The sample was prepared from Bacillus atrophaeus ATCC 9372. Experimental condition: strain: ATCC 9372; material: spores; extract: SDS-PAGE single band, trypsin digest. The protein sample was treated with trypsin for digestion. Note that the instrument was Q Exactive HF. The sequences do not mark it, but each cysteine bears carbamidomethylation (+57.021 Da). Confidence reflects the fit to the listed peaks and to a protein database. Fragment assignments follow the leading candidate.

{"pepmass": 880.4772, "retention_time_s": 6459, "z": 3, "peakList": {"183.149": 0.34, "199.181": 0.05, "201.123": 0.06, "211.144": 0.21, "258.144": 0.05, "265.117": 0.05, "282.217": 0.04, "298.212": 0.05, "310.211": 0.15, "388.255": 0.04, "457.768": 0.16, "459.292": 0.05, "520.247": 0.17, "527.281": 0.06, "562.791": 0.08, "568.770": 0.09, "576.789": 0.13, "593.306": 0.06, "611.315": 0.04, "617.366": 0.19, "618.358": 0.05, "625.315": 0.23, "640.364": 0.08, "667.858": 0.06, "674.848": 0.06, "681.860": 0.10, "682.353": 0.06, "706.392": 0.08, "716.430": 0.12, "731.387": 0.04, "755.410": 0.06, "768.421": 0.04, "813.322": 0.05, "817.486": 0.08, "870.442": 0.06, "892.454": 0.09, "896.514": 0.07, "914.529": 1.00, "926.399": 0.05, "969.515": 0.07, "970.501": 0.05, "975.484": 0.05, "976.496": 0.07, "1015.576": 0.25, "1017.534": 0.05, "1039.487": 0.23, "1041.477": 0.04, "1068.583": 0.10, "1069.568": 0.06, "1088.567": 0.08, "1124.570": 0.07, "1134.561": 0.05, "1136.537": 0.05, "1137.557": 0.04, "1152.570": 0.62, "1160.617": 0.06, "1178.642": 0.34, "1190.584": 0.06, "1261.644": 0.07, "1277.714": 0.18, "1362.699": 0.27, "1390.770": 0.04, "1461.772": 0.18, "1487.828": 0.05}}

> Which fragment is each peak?
y3 388.255 | y4 459.292 | y6 617.366 | y7 716.430 | y8 817.486 | y9 914.529 | y9 2+ 457.768 | y10 1015.576 | y11 1178.642 | y12 1277.714 | y14 1487.828 | b5 593.306 | b6 706.392 | b8 892.454 | b9 1039.487 | b9 2+ 520.247 | b10 1152.570 | b10 2+ 576.789 | b11 2+ 625.315 | b12 1362.699 | b12 2+ 681.860 | b13 1461.772 | b13 2+ 731.387 | y2-NH3 258.144 | y9-H2O 896.514 | y11-H2O 1160.617 | b9-CH4SO 975.484 | b10-CH4SO 1088.567 | b10-H2O 1134.561 | a2 199.181 | a10 1124.570 | int LP-CO 183.149 | int TV 201.123 | int LP 211.144 | int YT 265.117 | int PIV 310.211 | int PTVGTA 527.281

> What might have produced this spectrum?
{"LLNDHLGEM(+15.99)LPIVYTPTVGTAIQK": 0.99}

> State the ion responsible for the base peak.
The signal at m/z 914.529 is annotated y9: the last 9 residues (PTVGTAIQK), charge 1+.